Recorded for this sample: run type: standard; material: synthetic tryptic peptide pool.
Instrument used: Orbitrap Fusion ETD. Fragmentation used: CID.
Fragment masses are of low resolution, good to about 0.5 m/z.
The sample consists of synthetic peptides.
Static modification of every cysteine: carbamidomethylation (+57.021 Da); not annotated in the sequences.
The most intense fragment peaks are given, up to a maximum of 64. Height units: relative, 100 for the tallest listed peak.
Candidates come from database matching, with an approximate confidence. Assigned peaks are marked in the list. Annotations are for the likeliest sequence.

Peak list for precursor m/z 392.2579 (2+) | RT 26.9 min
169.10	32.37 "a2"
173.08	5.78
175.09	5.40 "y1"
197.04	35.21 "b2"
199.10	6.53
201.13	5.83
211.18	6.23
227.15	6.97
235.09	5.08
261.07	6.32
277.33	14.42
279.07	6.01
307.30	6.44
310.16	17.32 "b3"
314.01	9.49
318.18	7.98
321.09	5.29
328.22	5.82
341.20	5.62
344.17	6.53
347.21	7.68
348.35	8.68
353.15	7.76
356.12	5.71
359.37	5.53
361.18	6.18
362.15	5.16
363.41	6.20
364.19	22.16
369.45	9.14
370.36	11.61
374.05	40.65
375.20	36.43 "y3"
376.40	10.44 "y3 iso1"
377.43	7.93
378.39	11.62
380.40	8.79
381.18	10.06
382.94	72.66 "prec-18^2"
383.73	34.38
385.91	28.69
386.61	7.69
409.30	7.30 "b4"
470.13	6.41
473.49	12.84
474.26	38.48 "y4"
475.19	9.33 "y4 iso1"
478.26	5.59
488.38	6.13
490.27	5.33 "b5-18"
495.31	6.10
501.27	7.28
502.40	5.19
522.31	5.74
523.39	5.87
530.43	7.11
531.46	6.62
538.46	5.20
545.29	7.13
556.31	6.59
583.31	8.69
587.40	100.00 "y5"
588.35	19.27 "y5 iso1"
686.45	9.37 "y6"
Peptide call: PVLVVTR, 95%
Formula: C36H66N10O9
Calculated mass: 782.5014 Da
Error: -0.2 ppm
Explained intensity: 47%
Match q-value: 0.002
Observed mass: 782.501 Da
Specificity: one end was not made by the enzyme